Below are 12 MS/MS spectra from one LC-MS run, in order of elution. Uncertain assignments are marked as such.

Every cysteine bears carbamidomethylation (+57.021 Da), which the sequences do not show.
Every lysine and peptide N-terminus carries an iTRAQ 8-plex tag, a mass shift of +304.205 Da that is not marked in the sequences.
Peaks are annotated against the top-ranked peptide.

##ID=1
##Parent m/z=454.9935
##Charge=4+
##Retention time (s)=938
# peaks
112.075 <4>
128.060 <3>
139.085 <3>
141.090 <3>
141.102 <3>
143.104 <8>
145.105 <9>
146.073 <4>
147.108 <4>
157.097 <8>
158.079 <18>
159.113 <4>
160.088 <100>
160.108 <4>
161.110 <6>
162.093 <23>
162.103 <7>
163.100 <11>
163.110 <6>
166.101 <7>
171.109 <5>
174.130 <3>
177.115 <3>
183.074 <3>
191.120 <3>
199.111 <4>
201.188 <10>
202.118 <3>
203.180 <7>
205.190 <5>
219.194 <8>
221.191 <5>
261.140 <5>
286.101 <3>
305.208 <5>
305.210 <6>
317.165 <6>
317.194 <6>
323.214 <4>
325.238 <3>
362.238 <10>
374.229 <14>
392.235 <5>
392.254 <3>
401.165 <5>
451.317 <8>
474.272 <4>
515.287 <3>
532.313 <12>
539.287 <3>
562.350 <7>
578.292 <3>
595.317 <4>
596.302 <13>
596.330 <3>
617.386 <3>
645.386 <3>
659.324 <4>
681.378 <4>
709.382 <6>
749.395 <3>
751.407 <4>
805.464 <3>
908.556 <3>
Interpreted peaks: 451.32 y1 +K, 539.29 b2 +SM[Oxidation], 596.30 b3 +G, 709.38 b4 +L, 562.35 y2-NH3, 578.29 b3-H2O, 645.39 b4-CH4SO
Leading candidate: SM[Oxidation]GLPTSDEQK
Confidence: 0.90
Bond coverage: 4 of 10 | Protein: Nuclear migration protein nudC (Nudc, O35685) | Position in protein: 299-309 | Precursor neutral mass: 1815.945 Da

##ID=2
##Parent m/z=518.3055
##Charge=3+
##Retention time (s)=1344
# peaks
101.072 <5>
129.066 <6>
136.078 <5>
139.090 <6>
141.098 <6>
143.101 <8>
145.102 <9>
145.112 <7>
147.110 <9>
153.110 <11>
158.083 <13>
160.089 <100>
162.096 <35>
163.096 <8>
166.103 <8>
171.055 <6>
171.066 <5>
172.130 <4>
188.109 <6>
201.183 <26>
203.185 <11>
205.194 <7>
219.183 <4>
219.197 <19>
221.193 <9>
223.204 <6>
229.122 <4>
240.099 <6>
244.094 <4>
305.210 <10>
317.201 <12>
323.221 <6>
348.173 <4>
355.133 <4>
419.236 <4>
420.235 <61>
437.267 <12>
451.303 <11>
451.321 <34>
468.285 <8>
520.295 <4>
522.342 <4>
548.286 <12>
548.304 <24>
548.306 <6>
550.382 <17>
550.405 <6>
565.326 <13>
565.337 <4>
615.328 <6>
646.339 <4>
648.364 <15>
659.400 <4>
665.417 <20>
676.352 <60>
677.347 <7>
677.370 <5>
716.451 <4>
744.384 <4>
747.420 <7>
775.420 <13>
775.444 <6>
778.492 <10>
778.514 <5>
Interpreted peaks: 451.32 y1 +K, 550.38 y2 +V, 665.42 y3 +D, 778.49 y4 +L, 420.24 b1 +D, 548.29 b2 +Q, 676.35 b3 +Q, 775.42 b4 +V, 520.30 a2, 648.36 a3, 747.42 a4, 101.07 immonium Q, 305.21 intact tag
Leading candidate: DQQVLDVK
Confidence: 0.99
Bond coverage: 7 of 7 | Protein: SUMO-activating enzyme subunit 2 (Uba2, Q9Z1F9) | Position in protein: 307-314 | Precursor neutral mass: 1551.895 Da

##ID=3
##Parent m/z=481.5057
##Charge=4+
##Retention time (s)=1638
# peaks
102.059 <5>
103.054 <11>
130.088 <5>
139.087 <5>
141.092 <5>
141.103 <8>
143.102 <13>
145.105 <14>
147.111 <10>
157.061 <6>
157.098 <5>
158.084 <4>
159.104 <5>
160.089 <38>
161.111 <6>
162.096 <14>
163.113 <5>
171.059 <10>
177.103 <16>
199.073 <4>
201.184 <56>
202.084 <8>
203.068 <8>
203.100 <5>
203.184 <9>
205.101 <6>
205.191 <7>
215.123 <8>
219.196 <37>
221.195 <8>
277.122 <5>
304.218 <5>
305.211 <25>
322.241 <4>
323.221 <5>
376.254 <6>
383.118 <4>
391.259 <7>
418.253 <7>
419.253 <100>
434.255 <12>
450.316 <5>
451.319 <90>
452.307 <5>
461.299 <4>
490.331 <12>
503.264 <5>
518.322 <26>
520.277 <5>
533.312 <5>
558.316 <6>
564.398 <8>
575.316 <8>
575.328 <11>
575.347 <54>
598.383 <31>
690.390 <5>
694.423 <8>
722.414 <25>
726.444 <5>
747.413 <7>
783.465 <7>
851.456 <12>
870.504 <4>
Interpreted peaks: 451.32 y1 +K, 598.38 y2 +F, 726.44 y4 +GA, 783.47 y5 +G, 870.50 y6 +S, 419.25 b1 +N, 518.32 b2 +V, 575.35 b3 +G, 722.41 b4 +F, 851.46 b5 +E, 558.32 b3-NH3, 391.26 a1, 490.33 a2, 157.10 VG internal, 202.08 SGG internal, 305.21 intact tag
Leading candidate: NVGFESDSGGAFK
Confidence: 0.99
Bond coverage: 10 of 12 | Protein: Nuclear pore complex protein Nup50 (Nup50, Q9JIH2) | Position in protein: 47-59 | Precursor neutral mass: 1921.994 Da

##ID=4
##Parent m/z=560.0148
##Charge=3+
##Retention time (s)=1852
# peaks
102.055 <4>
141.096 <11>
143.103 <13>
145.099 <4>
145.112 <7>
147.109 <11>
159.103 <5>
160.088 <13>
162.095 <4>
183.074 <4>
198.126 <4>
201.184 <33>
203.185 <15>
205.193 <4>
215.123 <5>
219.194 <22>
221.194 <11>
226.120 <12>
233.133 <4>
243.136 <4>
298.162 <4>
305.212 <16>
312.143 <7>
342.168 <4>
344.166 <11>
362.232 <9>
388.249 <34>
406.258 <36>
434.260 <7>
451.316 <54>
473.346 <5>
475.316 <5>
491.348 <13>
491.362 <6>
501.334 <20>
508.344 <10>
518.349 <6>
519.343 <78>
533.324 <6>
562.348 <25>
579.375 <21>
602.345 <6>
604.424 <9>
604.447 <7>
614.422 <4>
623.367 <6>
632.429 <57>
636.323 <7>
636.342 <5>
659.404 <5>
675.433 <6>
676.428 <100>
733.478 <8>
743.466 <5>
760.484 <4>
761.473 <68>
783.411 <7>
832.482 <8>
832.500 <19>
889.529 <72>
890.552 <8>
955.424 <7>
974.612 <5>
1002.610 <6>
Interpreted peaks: 451.32 y1 +K, 579.38 y2 +Q, 676.43 y3 +P, 406.26 b1 +T, 519.34 b2 +L, 632.43 b3 +I, 761.47 b4 +E, 832.50 b5 +A, 889.53 b6 +G, 1002.61 b7 +L, 562.35 y2-NH3, 659.40 y3-NH3, 501.33 b2-H2O, 614.42 b3-H2O, 743.47 b4-H2O, 491.35 a2, 604.42 a3, 733.48 a4, 974.61 a7, 226.12 PQ internal, 102.06 immonium E, 305.21 intact tag
Leading candidate: TLIEAGLPQK
Confidence: 0.99
Bond coverage: 9 of 9 | Protein: Heterogeneous nuclear ribonucleoprotein Q (Hnrnpr, Q8VHM5) | Position in protein: 32-41 | Precursor neutral mass: 1677.023 Da

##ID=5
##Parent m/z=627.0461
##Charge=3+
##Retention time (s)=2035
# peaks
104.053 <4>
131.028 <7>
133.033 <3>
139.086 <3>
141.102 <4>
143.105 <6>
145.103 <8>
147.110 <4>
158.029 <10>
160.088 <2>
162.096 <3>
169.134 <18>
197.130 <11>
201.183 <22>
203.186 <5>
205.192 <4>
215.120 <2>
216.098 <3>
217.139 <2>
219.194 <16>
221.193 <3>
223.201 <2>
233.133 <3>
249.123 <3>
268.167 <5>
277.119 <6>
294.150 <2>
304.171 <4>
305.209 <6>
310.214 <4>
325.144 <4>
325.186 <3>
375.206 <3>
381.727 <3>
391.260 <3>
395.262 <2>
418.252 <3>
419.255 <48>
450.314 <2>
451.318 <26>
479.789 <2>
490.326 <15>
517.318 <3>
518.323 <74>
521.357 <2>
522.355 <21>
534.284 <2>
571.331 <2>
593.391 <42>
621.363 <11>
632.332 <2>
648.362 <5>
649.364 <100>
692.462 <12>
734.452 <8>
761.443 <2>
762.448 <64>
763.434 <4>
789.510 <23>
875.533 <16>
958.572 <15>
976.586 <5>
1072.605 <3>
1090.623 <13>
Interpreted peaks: 451.32 y1 +K, 522.36 y2 +A, 593.39 y3 +A, 692.46 y4 +V, 789.51 y5 +P, 395.26 y5++, 419.26 b1 +N, 518.32 b2 +V, 649.36 b3 +M, 762.45 b4 +I, 875.53 b5 +L, 976.59 b6 +T, 1090.62 b7 +N, 632.33 b3-NH3, 958.57 b6-H2O, 1072.61 b7-H2O, 391.26 a1, 490.33 a2, 734.45 a4, 169.13 PV-CO internal, 197.13 PV internal, 216.10 TN internal, 268.17 PVA internal, 104.05 immonium M
Leading candidate: NVMILTNPVAAK
Confidence: 0.99
Bond coverage: 11 of 11 | Protein: Testin (Tes, P47226) | Position in protein: 95-106 | Precursor neutral mass: 1878.116 Da

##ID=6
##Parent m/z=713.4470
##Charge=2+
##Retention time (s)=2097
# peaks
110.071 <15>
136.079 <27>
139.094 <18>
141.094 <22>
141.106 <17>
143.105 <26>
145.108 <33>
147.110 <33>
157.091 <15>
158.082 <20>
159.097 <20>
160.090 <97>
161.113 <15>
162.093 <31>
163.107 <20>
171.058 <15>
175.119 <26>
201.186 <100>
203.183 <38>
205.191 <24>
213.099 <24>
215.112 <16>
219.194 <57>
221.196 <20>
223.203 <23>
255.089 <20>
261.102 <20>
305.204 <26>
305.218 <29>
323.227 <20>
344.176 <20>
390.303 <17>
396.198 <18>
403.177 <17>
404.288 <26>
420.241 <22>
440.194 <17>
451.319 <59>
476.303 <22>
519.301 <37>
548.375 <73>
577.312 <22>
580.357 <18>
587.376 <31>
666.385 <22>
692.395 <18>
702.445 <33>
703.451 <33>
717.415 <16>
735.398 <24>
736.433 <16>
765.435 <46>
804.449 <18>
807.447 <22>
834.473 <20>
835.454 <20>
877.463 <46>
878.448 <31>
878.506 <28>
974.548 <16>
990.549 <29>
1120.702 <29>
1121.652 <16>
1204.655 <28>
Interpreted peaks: 451.32 y1 +K, 548.38 y2 +P, 404.29 b1 +V, 519.30 b2 +D, 666.39 b3 +F, 765.44 b4 +V
Leading candidate: VDFVIPK
Confidence: 0.90
Bond coverage: 6 of 6 | Protein: Cold shock domain-containing protein E1 (Csde1, Q91W50) | Position in protein: 289-295 | Precursor neutral mass: 1424.879 Da

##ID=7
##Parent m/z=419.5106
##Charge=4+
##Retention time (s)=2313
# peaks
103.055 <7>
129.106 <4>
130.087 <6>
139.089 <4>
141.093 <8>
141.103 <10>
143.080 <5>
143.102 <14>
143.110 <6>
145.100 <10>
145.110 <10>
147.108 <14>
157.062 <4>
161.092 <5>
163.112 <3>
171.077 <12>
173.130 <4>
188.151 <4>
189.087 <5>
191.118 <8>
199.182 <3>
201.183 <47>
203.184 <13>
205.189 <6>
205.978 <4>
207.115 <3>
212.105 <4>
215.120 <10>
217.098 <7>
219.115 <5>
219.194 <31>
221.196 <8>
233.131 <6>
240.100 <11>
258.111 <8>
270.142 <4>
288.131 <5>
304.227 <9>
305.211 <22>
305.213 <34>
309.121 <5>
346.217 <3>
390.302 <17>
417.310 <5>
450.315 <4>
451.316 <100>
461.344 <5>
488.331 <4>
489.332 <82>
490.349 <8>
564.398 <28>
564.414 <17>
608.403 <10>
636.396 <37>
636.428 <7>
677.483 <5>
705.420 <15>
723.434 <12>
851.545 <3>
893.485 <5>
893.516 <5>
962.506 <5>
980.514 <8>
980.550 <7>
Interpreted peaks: 451.32 y1 +K, 564.40 y2 +L, 677.48 y3 +L, 851.55 y5 +SS, 489.33 b2 +IA, 636.40 b3 +F, 723.43 b4 +S, 705.42 b4-H2O, 390.30 a1, 608.40 a3, 161.09 ST-CO internal, 171.08 ST-H2O internal, 189.09 ST internal, 305.21 intact tag
Leading candidate: IAFSTSSLLK
Confidence: 0.99
Bond coverage: 7 of 9 | Precursor neutral mass: 1674.013 Da

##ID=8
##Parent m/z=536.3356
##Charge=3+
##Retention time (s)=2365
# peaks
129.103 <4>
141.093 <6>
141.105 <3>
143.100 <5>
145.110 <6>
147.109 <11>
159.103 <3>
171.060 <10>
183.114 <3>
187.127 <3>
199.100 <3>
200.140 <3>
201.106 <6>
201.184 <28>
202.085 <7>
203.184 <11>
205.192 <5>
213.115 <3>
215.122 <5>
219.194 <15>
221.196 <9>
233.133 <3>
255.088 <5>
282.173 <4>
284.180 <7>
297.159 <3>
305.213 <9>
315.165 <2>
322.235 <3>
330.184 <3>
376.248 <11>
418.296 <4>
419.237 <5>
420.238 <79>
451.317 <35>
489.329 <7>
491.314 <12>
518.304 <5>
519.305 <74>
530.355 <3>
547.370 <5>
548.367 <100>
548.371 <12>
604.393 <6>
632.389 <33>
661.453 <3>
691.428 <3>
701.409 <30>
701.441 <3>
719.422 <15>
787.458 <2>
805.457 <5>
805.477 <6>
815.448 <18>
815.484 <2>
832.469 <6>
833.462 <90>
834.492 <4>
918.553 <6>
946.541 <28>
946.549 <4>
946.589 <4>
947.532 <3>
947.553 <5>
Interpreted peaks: 451.32 y1 +K, 548.37 y2 +P, 661.45 y3 +I, 420.24 b1 +D, 519.31 b2 +V, 632.39 b3 +L, 719.42 b4 +S, 833.46 b5 +N, 946.55 b6 +L, 530.36 y2-H2O, 701.41 b4-H2O, 815.45 b5-H2O, 491.31 a2, 604.39 a3, 691.43 a4, 918.55 a6, 315.17 LSN internal, 305.21 intact tag
Leading candidate: DVLSNLIPK
Confidence: 0.99
Bond coverage: 8 of 8 | Protein: Citrate synthase, mitochondrial (Cs, Q9CZU6) | Position in protein: 35-43 | Precursor neutral mass: 1605.985 Da

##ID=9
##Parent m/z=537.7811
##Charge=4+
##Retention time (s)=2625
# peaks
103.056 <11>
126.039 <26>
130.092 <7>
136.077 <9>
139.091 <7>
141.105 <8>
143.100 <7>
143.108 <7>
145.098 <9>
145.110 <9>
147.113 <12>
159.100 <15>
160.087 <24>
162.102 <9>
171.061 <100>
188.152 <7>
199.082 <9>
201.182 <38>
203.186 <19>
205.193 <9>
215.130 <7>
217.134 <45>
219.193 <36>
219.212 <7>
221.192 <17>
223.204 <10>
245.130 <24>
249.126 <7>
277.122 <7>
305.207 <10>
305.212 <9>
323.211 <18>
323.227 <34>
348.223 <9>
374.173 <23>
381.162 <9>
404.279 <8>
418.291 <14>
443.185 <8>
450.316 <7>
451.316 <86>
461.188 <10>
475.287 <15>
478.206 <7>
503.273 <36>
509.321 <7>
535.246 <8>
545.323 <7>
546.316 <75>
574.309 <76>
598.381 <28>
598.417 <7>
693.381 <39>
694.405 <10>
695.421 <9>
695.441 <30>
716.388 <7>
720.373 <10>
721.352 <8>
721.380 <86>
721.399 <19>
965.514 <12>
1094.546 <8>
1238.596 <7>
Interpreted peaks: 451.32 y1 +K, 965.51 b6, 1094.55 b7 +E, 721.35 y9-NH3++, 305.21 intact tag
Leading candidate: NSIAM[Oxidation]QEQMLACK
Confidence: 0.85
Bond coverage: 3 of 12 | Protein: Lipopolysaccharide-responsive and beige-like anchor protein (Lrba, Q9ESE1) | Position in protein: 511-523 | Precursor neutral mass: 2147.095 Da

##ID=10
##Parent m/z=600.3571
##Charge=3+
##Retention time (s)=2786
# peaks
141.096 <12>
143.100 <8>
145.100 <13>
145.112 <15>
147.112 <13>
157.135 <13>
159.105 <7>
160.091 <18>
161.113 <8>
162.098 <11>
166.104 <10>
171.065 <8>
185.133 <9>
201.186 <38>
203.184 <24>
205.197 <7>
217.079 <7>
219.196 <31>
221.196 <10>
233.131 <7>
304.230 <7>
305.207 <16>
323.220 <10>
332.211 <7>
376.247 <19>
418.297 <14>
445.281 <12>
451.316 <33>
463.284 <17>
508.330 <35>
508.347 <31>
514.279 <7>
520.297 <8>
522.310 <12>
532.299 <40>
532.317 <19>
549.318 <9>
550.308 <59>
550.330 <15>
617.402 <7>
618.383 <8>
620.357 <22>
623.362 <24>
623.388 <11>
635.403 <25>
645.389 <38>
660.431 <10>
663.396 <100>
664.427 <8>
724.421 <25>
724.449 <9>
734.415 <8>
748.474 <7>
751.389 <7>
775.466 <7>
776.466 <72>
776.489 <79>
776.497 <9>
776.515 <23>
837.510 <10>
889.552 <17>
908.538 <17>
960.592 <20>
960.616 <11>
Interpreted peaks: 451.32 y1 +K, 508.35 y2 +G, 418.30 b1 +I, 620.36 b3 +SD, 889.55 b5 +LR, 445.28 b5++, 960.59 b6 +A
Leading candidate: ISDLRAAYPGK
Confidence: 0.90
Bond coverage: 6 of 10 | Protein: Cell migration-inducing and hyaluronan-binding protein (Cemip, Q8BI06) | Position in protein: 343-353 | Precursor neutral mass: 1798.049 Da

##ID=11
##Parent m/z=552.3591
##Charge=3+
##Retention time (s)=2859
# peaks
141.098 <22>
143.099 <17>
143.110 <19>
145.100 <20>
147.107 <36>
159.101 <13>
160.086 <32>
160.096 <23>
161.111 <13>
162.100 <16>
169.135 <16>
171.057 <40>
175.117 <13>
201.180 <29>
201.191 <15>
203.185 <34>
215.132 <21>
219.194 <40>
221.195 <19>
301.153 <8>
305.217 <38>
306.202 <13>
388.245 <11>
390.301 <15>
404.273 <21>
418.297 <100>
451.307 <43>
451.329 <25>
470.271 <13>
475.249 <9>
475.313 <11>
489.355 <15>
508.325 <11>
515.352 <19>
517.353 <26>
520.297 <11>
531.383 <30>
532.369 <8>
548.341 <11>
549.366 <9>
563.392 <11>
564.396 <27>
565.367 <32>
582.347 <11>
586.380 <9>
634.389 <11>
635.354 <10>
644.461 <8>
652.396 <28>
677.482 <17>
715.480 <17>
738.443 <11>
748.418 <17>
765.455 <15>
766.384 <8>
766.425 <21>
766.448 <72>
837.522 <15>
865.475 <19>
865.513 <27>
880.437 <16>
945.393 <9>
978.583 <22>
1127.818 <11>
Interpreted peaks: 564.40 y2 +LK, 677.48 y3 +I, 418.30 b1 +L, 565.37 b2 +F, 652.40 b3 +S, 766.45 b4 +N, 865.51 b5 +V, 978.58 b6 +L, 634.39 b3-H2O, 748.42 b4-H2O, 390.30 a1, 738.44 a4, 301.15 SNV internal
Leading candidate: LFSNVLILK
Confidence: 0.99
Bond coverage: 7 of 8 | Protein: Zinc finger homeobox protein 4 (Zfhx4, Q9JJN2) | Position in protein: 1924-1932 | Precursor neutral mass: 1654.055 Da

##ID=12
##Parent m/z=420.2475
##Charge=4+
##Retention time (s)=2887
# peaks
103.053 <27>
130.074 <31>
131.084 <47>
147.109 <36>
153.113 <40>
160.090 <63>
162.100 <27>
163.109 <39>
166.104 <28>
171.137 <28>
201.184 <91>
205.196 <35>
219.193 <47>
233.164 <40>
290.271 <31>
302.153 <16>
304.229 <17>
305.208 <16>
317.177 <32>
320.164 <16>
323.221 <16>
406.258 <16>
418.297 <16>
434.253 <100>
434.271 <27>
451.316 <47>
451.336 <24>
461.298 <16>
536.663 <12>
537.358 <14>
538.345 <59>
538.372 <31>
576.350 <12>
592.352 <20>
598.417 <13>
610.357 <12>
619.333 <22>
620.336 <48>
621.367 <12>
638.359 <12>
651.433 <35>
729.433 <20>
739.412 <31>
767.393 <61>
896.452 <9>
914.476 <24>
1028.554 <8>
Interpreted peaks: 451.32 y1 +K, 538.35 y2 +S, 651.43 y3 +I, 434.25 b1 +E, 620.34 b2 +W, 767.39 b3 +F, 914.48 b4 +F, 896.45 b4-H2O, 406.26 a1, 739.41 a3
Leading candidate: EWFFLISK
Confidence: 0.60
Next best: EWFFLLSK, 0.40
The sequence fits with Ile and with Leu.
Precursor neutral mass: 1676.961 Da

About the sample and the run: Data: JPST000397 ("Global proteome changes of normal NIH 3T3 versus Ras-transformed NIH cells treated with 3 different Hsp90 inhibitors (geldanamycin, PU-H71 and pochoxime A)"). The biological source of the sample is Mus musculus. Sample details: material: cultured fibroblast cells; time: 24 h treatment; medium: DMEM with 10% fetal bovine serum; mixed in run: normal NIH-3T3 and Ras-transformed NIH-3T3 cells treated with vehicle (DMSO), geldanamycin, PU-H71 or pochoxime A. The proteins had been digested by trypsin. MS/MS acquired on TripleTOF 5600.